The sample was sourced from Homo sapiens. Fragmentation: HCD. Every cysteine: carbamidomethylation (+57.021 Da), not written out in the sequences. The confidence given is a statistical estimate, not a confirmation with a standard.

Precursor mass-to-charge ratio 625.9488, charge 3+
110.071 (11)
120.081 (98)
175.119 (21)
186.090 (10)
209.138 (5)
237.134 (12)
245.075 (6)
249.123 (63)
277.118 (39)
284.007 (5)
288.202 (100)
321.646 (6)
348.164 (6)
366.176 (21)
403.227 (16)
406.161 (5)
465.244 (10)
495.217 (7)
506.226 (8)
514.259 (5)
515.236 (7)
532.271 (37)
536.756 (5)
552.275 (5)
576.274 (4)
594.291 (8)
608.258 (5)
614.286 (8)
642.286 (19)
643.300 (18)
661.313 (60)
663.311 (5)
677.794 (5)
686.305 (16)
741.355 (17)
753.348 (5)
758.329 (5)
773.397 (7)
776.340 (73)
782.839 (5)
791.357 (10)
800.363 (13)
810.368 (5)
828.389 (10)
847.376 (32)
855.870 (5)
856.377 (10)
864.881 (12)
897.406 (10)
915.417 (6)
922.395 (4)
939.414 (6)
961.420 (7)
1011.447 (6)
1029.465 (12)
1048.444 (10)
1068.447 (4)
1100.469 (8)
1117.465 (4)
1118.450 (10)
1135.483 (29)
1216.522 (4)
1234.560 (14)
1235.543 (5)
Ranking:
- FEEVHVSSNADEEDIR, probability 99%
Mods: none | Elemental formula: C78H118N22O32 | Share of listed intensity explained: 89% | Bonds covered: 15 of 15 | Protein match: Isocitrate dehydrogenase [NAD] subunit gamma, mitochondrial (IDH3G, P51553) | Residues: 86-101 | Measured neutral mass: 1874.825 Da
Peak labels: 288.202 y2, 120.081 imm(F), 776.340 y6, 249.123 a2, 661.313 y5, 277.118 b2, 532.271 y4, 847.376 y7, 1135.483 y10, 366.176 int EVH, 175.119 y1, 642.286 b5, 643.300 y5-H2O, 741.355 b6, 403.227 y3, 686.305 y12++, 1234.560 y11, 800.363 y14++, 1029.465 b9, 864.881 y15++, 237.134 int VH, 110.071 imm(H), 791.357 y14-H2O++, 856.377 y15-NH3++, 828.389 b7, 1048.444 y9, 897.406 b8-H2O, 1118.450 y10-NH3, 465.244 int EVHV, 506.226 b9-H2O++, 961.420 y8, 515.236 b9++, 495.217 int EEVH, 245.075 int DE, 321.646 b5++, 1011.447 b9-H2O, 348.164 int EVH-H2O, 915.417 b8, 406.161 b3, 810.368 b7-H2O, 758.329 y6-H2O, 209.138 int VH-CO, 677.794 y12-NH3++, 514.259 y4-H2O, 1117.465 y10-H2O